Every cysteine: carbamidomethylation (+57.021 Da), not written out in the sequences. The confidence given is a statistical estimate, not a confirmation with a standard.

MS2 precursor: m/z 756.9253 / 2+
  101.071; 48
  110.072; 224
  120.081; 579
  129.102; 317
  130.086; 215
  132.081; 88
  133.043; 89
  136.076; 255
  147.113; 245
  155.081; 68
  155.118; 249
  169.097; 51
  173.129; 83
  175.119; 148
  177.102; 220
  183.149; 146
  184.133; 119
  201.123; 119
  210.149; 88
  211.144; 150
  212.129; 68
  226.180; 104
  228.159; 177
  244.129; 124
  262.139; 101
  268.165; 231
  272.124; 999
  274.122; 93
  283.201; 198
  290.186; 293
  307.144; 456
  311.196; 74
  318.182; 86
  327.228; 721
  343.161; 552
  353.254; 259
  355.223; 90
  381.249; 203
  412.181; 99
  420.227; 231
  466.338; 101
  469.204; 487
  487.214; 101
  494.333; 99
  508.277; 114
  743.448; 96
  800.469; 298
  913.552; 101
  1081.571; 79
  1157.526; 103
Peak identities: 147.113 = y1, 307.144 = y2, 420.227 = y3, 743.448 = y6, 800.469 = y7, 913.552 = y8, 272.124 = b2, 343.161 = b3, 487.214 = b5, 129.102 = y1-H2O, 130.086 = y1-NH3, 412.181 = b4-H2O, 469.204 = b5-H2O, 244.129 = a2, 268.165 = IGP internal, 381.249 = LIGP internal, 133.043 = immonium C(cam)
Proposed peptide: [Carbamyl]-DIASGLIGPLILCK
Match confidence: fairly confident, 90%
PTMs: carbamylation on the N-terminus | Formula: C67H117N17O20S | Monoisotopic mass: 1511.8382 Da | Mass error: -1.4 ppm | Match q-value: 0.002 | Source protein: Ceruloplasmin (Cp, P13635) | Species: Rattus norvegicus

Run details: The sample derives from Rattus norvegicus. The sample: method: nanoLC-MS/MS, data-dependent acquisition, label-free. Peptides were generated by digestion with trypsin.